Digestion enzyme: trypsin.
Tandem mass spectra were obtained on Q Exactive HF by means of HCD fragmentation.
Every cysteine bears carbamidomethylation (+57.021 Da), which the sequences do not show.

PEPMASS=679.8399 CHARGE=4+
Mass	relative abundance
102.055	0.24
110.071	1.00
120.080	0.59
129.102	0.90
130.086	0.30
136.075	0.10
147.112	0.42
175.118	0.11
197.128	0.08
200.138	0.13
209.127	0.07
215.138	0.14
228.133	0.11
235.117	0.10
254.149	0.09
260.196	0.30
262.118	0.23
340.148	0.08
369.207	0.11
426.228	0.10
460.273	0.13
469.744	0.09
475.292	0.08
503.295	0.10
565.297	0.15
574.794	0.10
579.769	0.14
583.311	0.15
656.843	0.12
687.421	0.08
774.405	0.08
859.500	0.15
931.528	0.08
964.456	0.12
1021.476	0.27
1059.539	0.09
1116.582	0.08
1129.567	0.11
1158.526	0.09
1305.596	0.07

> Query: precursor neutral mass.
Applying (m/z − 1.00728) × 4 yields 2715.330 Da.

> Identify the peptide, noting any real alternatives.
KFNLPHNSLNFVFHGGSGSTDAEIK
Conf.: 0.99

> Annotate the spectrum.
102.055: Imm-E
110.071: Imm-H
120.080: Imm-F
129.102: y1-H2O+
130.086: y1-NH3+
147.112: y1+
200.138: internal-NL-CO
228.133: internal-NL
235.117: internal-PH
260.196: y2+
262.118: internal-FN
369.207: b6++
426.228: b7++
460.273: y4+
469.744: b8++
503.295: b4+
574.794: b10-NH3++
579.769: y12++
583.311: b10++
656.843: b11++
964.456: y10+
1021.476: y11+
1158.526: y12+
1305.596: y13+